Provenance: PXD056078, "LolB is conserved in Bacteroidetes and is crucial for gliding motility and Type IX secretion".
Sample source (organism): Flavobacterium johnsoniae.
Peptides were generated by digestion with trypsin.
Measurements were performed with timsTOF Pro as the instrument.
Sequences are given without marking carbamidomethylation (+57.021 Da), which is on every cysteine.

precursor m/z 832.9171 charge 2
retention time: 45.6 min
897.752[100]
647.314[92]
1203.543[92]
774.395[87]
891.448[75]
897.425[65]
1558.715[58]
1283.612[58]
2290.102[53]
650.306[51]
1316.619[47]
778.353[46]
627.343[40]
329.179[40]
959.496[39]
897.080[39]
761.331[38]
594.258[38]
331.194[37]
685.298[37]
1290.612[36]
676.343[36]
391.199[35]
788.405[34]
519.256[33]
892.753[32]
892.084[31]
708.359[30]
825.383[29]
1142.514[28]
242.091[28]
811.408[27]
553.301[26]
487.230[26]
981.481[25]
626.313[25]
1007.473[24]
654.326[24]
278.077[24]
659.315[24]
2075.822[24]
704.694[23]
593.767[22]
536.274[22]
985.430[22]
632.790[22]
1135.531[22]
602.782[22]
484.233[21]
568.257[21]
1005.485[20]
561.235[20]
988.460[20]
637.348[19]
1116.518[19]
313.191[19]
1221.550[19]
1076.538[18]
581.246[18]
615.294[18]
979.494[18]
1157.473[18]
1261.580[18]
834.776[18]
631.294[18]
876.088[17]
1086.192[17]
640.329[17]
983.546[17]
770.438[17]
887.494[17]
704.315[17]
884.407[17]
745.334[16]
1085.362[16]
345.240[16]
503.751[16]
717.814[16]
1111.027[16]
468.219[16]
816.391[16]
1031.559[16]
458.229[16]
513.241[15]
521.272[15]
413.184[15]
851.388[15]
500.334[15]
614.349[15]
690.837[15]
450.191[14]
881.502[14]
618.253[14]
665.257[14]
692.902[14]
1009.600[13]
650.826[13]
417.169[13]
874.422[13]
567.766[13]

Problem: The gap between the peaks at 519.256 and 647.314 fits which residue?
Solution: The match is glutamine (Q): gap 128.058, residue mass 128.059.

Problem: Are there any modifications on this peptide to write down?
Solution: The answer is no.

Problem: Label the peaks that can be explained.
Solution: {"y(3)": 331.194, "y(7)": 774.395, "y(8)": 887.494, "b(3)": 391.199, "b(4)": 519.256, "b(5)": 647.314, "b(6)": 778.353, "b(7)": 891.448, "b(8)": 1005.485, "b(10)": 1221.550, "b(6)-NH3": 761.331, "b(7)-NH3": 874.422, "b(8)-NH3": 988.460, "b(9)-H2O": 1116.518, "b(10)-H2O": 1203.543, "b(11)-H2O": 1316.619, "internal SIQ": 329.179, "internal QMIN": 487.230}

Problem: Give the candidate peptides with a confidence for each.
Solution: YINQQMINESIQLA
Conf.: almost certain
Competing matches: none

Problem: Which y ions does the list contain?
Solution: y3, y7 and y8.

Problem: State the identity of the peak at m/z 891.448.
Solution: What appears at m/z 891.448 is b(7), namely the first 7 residues (YINQQMI), charge 1+.